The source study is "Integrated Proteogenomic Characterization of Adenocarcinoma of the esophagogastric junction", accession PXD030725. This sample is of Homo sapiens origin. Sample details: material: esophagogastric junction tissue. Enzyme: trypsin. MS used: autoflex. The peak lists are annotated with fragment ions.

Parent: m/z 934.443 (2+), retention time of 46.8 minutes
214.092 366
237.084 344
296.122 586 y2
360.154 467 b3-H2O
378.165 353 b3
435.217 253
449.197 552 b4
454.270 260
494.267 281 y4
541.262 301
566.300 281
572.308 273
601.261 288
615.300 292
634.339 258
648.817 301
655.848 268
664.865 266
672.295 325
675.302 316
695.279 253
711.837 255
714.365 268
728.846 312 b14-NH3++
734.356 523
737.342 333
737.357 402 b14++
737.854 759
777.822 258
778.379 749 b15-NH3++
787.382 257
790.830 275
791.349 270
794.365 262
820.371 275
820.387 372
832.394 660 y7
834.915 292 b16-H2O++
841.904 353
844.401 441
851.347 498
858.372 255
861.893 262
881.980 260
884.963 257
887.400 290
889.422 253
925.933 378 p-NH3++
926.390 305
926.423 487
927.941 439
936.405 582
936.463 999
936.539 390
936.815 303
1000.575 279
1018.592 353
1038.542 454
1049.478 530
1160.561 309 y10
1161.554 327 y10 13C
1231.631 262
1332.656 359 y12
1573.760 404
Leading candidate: ETFASTASQLHSNVVNY
Posterior probability: 99%
Modifications: none
Share of listed intensity explained: 26%
Cleavages seen: 8 of 16
Source protein: Aminopeptidase B (RNPEP, Q9H4A4)
Location: 624-640
Protein's organism: Homo sapiens
Neutral mass: 1866.871 Da
Stretches of unproven order: E1-F3, T6-A7, S8-L10, H11-N13, N16-Y17